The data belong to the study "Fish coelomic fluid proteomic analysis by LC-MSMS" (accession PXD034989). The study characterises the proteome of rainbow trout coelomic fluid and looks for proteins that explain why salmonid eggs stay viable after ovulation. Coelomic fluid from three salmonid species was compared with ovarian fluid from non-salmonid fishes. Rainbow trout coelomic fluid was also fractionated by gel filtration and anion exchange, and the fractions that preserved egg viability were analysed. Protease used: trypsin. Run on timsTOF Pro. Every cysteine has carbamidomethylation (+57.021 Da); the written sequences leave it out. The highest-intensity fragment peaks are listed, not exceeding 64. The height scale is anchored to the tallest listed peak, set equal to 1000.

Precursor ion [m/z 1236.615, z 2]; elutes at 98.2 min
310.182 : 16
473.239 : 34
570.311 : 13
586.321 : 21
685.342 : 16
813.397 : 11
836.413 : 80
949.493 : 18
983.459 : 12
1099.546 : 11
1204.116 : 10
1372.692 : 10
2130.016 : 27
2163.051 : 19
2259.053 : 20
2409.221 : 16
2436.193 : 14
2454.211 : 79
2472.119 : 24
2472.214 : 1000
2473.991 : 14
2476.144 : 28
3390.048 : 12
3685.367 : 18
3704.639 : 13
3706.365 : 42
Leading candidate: LVEDLDQSTVM[Oxidation]YLISYIYYK [90%]
Theoretical neutral mass: 2471.2182 Da
Matched intensity: 79%
Bonds covered: 9 of 19
Protein: Thyroxine-binding globulin (LOC116057271, A0A8D0DH66)
Location: 207-226
Stretches of unproven order: L1-L5, S8-V10, M11-L13, S15-Y16, Y19-K20
Ion assignments:
310.182 : 16 <y2>
473.239 : 34 <y3>
570.311 : 13 <b5>
586.321 : 21 <y4>
685.342 : 16 <b6>
813.397 : 11 <b7>
836.413 : 80 <y6>
949.493 : 18 <y7>
983.459 : 12 <b9-H2O>
1099.546 : 11 <?>
1204.116 : 10 <?>
1372.692 : 10 <y10>
2130.016 : 27 <?>
2163.051 : 19 <b18>
2259.053 : 20 <?>
2409.221 : 16 <?>
2436.193 : 14 <?>
2454.211 : 79 <?>
2472.119 : 24 <?>
2472.214 : 1000 <precursor>
2473.991 : 14 <?>
2476.144 : 28 <?>
3390.048 : 12 <?>
3685.367 : 18 <?>
3704.639 : 13 <?>
3706.365 : 42 <?>